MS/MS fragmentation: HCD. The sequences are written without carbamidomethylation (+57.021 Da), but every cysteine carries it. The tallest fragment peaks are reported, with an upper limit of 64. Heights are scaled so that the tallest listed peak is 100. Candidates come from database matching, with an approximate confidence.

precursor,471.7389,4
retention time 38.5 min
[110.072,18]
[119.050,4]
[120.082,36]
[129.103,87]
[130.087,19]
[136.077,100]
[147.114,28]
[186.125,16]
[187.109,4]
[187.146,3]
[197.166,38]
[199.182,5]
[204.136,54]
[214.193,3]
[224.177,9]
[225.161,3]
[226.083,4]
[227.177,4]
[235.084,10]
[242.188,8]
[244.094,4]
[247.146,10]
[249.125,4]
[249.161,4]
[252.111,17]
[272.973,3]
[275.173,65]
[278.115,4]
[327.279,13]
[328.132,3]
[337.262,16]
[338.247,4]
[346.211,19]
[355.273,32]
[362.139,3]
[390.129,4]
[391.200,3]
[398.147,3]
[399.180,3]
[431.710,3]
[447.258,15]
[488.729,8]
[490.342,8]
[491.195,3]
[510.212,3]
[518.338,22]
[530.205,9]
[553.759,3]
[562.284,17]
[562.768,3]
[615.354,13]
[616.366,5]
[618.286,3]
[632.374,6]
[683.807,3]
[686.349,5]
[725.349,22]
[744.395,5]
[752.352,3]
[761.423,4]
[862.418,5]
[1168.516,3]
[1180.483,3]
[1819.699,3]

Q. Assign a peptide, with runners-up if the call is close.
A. KILYNEFNHYDTAAGK, probability 99%

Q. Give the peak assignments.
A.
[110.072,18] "immonium H"
[119.050,4] "unknown"
[120.082,36] "immonium F"
[129.103,87] "y1-H2O"
[130.087,19] "y1-NH3"
[136.077,100] "immonium Y"
[147.114,28] "y1"
[186.125,16] "y2-H2O"
[187.109,4] "y2-NH3"
[187.146,3] "unknown"
[197.166,38] "unknown"
[199.182,5] "internal-IL-CO"
[204.136,54] "y2"
[214.193,3] "a2"
[224.177,9] "b2-H2O"
[225.161,3] "b2-NH3"
[226.083,4] "internal-NE-H2O"
[227.177,4] "internal-IL"
[235.084,10] "unknown"
[242.188,8] "b2"
[244.094,4] "internal-NE"
[247.146,10] "unknown"
[249.125,4] "unknown"
[249.161,4] "unknown"
[252.111,17] "internal-NH"
[272.973,3] "unknown"
[275.173,65] "y3"
[278.115,4] "internal-YN"
[327.279,13] "a3"
[328.132,3] "unknown"
[337.262,16] "b3-H2O"
[338.247,4] "b3-NH3"
[346.211,19] "y4"
[355.273,32] "b3"
[362.139,3] "unknown"
[390.129,4] "unknown"
[391.200,3] "internal-LYN"
[398.147,3] "unknown"
[399.180,3] "internal-FNH"
[431.710,3] "y8 2+"
[447.258,15] "y5"
[488.729,8] "y9 2+"
[490.342,8] "a4"
[491.195,3] "unknown"
[510.212,3] "unknown"
[518.338,22] "b4"
[530.205,9] "internal-NHYD"
[553.759,3] "y10-NH3 2+"
[562.284,17] "y6"
[562.768,3] "unknown"
[615.354,13] "b5-NH3"
[616.366,5] "unknown"
[618.286,3] "unknown"
[632.374,6] "b5"
[683.807,3] "y12 2+"
[686.349,5] "unknown"
[725.349,22] "y7"
[744.395,5] "b6-NH3"
[752.352,3] "unknown"
[761.423,4] "b6"
[862.418,5] "y8"
[1168.516,3] "unknown"
[1180.483,3] "unknown"
[1819.699,3] "unknown"

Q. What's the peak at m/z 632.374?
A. The signal at m/z 632.374 is annotated b5: the first 5 residues (KILYN), charge 1+.

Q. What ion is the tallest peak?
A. The peak at m/z 136.077 comes from immonium Y, that is, the immonium ion of tyrosine.

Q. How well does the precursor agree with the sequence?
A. The computed m/z is 471.7376; the error is therefore +2.7 ppm.

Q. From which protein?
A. Complement C1q and tumor necrosis factor-related protein 9A (C1QTNF9, P0C862), residues 225 to 240.